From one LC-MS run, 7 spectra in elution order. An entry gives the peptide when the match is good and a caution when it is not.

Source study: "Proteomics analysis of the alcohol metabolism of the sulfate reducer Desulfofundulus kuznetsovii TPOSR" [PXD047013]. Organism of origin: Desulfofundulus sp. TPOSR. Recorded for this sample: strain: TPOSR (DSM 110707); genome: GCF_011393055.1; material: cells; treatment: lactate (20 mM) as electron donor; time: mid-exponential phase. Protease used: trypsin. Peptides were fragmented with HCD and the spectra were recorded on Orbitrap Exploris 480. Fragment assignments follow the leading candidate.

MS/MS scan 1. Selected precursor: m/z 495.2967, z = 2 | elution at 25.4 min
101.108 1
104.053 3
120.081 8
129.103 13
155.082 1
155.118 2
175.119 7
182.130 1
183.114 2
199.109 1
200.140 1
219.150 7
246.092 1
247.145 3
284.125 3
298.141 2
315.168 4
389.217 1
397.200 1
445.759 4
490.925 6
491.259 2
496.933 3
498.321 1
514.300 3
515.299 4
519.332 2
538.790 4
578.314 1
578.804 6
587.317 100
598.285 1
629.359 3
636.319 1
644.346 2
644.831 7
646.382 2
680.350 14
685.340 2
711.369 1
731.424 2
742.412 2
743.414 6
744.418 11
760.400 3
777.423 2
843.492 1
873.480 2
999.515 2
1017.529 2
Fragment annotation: nothing assigned
Peptide call: no peptide assigned

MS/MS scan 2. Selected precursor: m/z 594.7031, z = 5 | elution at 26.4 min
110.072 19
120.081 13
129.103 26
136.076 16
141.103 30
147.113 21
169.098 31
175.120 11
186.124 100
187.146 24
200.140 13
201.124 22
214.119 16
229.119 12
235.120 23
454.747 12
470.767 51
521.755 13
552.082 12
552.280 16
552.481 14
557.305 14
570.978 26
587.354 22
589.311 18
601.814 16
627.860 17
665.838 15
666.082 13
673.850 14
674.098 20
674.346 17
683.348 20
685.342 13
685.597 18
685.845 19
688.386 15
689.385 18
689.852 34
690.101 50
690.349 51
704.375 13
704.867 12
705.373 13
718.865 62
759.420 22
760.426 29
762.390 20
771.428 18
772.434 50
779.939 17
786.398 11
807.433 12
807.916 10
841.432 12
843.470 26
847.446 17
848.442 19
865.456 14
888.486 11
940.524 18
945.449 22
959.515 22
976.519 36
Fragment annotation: 110.07 is imm. H | 129.10 is y1-H2O | 147.11 is y1 | 186.12 is a2 | 214.12 is b2 | 454.75 is y8 2+ | 552.08 is y24 5+ | 552.28 is y24 5+ isotope | 552.48 is y24 5+ 2nd isotope | 689.85 is y12-NH3 2+ | 690.35 is y12-NH3 2+ isotope | 771.43 is y7 | 841.43 is y22 3+
Peptide call: NVPHTGHEWLM(ox)KGAWLSTHGELPVEK - tentative, 60%

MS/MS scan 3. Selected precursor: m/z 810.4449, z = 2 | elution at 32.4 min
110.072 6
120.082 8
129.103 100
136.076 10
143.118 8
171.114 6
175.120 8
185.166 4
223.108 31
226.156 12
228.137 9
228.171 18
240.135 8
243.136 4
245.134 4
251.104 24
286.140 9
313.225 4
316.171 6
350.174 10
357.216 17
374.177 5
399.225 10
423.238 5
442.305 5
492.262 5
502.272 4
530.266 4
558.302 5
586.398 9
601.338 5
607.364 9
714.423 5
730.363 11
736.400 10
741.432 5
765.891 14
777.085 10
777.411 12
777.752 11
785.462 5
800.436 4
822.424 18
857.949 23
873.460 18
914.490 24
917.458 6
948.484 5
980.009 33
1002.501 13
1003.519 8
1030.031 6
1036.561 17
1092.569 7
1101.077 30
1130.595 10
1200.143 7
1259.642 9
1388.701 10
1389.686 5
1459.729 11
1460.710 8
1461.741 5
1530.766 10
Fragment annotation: nothing assigned
Peptide call: not identified

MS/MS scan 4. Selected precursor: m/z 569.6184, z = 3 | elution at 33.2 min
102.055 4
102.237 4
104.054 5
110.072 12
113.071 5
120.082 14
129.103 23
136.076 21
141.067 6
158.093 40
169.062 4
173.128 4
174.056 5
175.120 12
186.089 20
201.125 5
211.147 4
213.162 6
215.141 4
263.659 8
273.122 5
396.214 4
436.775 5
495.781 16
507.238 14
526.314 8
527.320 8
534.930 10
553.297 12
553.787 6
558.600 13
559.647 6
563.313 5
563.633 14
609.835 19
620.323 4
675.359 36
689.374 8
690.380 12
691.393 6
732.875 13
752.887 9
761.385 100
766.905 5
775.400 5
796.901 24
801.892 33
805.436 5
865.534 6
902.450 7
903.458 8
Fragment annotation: 104.05 is imm. M | 158.09 is a2 | 169.06 is b2-NH3 | 173.13 is int LS-CO | 175.12 is y1 | 186.09 is b2 | 201.13 is int LS | 215.14 is int LT | 495.78 is y8 2+ | 507.24 is y4 | 553.30 is y9 2+ | 609.84 is y10 2+ | 620.32 is y5 | 675.36 is y11 2+ | 732.88 is y12 2+ | 761.39 is y13 2+ | 796.90 is y14 2+
Peptide call: NAGDMIDRLTLSMNR - firm, 99%

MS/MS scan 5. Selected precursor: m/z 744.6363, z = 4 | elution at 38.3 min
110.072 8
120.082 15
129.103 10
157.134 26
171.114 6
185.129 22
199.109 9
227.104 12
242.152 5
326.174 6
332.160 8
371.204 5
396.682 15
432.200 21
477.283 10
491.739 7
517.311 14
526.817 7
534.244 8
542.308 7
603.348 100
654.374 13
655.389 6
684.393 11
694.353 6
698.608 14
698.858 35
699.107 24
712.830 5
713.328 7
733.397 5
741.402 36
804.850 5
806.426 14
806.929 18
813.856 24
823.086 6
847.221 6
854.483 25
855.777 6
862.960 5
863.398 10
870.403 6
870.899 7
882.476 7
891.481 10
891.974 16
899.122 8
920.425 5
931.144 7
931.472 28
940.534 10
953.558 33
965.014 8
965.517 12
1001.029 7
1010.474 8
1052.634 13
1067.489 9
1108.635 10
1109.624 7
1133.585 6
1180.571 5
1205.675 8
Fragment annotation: nothing assigned
Peptide call: unassigned

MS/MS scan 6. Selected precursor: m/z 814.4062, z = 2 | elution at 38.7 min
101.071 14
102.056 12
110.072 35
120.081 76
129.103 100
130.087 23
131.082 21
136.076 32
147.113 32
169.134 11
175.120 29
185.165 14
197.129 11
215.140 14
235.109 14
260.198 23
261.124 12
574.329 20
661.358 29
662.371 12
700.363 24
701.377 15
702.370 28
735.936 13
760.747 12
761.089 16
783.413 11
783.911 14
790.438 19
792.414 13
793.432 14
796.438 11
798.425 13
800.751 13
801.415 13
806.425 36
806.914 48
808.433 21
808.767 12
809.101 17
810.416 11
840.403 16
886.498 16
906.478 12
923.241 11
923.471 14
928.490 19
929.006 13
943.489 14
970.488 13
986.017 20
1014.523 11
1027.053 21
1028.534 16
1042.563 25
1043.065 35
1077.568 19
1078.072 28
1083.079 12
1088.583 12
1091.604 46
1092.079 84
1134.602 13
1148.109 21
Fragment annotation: nothing assigned
Peptide call: unknown

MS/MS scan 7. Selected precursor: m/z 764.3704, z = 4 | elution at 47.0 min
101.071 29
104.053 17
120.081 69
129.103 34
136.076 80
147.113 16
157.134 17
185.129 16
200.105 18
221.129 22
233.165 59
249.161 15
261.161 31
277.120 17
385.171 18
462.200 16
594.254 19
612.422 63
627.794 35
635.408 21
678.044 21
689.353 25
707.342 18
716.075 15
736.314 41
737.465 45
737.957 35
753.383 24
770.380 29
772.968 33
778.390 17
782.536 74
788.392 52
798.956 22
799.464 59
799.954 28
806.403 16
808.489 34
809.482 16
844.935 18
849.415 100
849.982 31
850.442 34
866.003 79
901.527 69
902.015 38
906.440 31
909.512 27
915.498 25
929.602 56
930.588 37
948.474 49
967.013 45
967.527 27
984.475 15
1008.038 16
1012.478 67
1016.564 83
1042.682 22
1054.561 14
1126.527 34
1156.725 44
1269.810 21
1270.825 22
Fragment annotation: nothing assigned
Peptide call: unassigned